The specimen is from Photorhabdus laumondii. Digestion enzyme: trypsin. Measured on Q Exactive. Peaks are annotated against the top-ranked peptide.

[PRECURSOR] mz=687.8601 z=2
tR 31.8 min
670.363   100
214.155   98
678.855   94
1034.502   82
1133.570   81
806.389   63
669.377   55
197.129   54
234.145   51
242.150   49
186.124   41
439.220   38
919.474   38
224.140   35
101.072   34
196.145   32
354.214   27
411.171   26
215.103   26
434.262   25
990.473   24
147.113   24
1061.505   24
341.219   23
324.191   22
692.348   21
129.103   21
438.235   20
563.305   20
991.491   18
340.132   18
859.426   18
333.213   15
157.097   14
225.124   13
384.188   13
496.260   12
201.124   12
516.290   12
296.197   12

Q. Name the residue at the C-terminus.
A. K, that is, lysine.

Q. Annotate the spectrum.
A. 101.072 (a1); 129.103 (y1-H2O); 147.113 (y1); 201.124 (TV internal); 214.155 (a2); 215.103 (VD internal); 224.140 (b2-H2O); 225.124 (b2-NH3); 234.145 (y2); 242.150 (b2); 324.191 (b3-NH3); 333.213 (y3); 341.219 (b3); 434.262 (y4); 438.235 (b4-H2O); 439.220 (b4-NH3); 563.305 (y5); 678.855 (parent-H2O^2+); 692.348 (y6); 806.389 (y7); 919.474 (y8); 1034.502 (y9); 1133.570 (y10)

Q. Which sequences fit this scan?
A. QLVDLNEETVSK
Probability correct: 99%

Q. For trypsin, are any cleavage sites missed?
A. There are none.